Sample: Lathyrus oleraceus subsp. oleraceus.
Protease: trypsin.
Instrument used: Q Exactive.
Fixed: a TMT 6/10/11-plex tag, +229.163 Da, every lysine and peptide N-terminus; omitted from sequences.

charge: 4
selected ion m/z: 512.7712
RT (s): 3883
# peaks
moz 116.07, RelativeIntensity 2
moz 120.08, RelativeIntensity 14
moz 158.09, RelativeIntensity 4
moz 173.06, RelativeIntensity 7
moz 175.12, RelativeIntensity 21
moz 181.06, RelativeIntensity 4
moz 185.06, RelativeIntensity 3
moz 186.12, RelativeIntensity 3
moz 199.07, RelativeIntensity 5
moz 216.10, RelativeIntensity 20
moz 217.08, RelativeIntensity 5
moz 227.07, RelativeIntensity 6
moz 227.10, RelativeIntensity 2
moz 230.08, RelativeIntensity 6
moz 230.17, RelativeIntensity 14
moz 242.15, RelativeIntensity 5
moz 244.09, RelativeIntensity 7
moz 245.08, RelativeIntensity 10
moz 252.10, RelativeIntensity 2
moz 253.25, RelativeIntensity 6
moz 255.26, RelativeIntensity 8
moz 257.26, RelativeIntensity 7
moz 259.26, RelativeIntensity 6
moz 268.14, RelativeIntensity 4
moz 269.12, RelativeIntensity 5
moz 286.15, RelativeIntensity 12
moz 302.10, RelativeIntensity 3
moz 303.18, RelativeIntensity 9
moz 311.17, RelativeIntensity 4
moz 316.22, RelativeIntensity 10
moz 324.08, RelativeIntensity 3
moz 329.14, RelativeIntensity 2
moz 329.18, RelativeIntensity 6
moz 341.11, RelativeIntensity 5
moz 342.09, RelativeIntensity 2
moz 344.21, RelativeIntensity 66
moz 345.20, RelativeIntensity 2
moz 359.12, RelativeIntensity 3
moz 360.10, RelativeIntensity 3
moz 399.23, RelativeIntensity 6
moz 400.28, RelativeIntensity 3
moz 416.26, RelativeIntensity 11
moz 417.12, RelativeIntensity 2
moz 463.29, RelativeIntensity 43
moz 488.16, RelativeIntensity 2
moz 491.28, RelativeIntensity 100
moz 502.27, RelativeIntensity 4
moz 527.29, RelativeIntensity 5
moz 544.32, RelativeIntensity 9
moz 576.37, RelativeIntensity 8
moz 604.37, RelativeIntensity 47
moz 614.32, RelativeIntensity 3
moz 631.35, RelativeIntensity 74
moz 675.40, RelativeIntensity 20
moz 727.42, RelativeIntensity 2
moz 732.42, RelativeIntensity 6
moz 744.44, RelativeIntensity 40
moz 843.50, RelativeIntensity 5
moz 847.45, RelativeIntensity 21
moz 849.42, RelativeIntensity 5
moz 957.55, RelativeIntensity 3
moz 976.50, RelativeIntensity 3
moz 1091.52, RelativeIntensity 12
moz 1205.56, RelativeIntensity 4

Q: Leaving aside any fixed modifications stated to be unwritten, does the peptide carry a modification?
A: Nope.

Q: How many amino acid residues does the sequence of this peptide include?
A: It contains 16 residues.

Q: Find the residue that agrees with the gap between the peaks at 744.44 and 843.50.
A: For a gap of 99.06, the match is valine (V), with residue mass 99.07.

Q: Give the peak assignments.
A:
y1 +R: 175.12
y2 +Q: 303.18
y3 +I: 416.26
y4 +Q: 544.32
y5 +S: 631.35
y6 +I: 744.44
y7 +V: 843.50
y8 +N: 957.55
b1 +N: 344.21
b2 +F: 491.28
b3 +L: 604.37
b4 +A: 675.40
b5 +G: 732.42
b6 +D: 847.45
b7 +E: 976.50
b8 +D: 1091.52
b9 +N: 1205.56
y1-NH3: 158.09
y2-NH3: 286.15
y3-NH3: 399.23
y4-NH3: 527.29
y5-NH3: 614.32
y6-NH3: 727.42
a1: 316.22
a2: 463.29
a3: 576.37
internal GD: 173.06
internal SQ: 216.10
internal DE-CO: 217.08
internal DE-H2O: 227.07
internal DN: 230.08
internal QI: 242.15
internal AGD: 244.09
internal DE: 245.08
internal GDE: 302.10
internal ISQ-H2O: 311.17
internal DNV: 329.14
internal ISQ: 329.18
internal EDN-H2O: 341.11
internal DED-H2O: 342.09
internal EDN: 359.12
internal DED: 360.10
internal GDED: 417.12
imm(F): 120.08
tag ion: 230.17

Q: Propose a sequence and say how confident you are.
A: NFLAGDEDNVISQIQR - 0.99

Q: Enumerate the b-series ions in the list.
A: b1, b2, b3, b4, b5, b6, b7, b8 and b9.

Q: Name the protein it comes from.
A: Vicilin (P13918, Pisum sativum), residues 396 to 411 (other genes whose proteins hold it: 3).

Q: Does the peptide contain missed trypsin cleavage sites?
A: Zero.

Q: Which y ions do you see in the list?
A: y1, y2, y3, y4, y5, y6, y7 and y8.